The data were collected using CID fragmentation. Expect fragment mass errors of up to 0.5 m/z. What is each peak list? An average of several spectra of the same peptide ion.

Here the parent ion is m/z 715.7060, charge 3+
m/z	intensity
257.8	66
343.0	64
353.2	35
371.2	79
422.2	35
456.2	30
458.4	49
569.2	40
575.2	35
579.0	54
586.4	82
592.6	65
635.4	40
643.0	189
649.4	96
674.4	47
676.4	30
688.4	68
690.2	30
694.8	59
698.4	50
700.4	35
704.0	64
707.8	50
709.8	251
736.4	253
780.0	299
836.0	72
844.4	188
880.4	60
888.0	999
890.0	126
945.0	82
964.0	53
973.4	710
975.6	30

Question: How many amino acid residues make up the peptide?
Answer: Its length is 22 residues.

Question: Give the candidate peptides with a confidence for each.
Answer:
#1 SLGLSESGEEVNVGIVGEGGKK, probability 0.99

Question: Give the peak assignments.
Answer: 458.4 (b5), 569.2 (b6-H2O), 575.2 (y6), 579.0 (y12++), 649.4 (y20+++), 707.8 (y14++), 709.8 (parent-H2O+++), 736.4 (y15++ or b15++), 780.0 (y16++), 844.4 (y9 or y17++), 888.0 (y18++), 973.4 (y20++)

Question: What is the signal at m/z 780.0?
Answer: m/z 780.0 is assigned as y16++, that is, the last 16 residues (SGEEVNVGIVGEGGKK), charge 2+.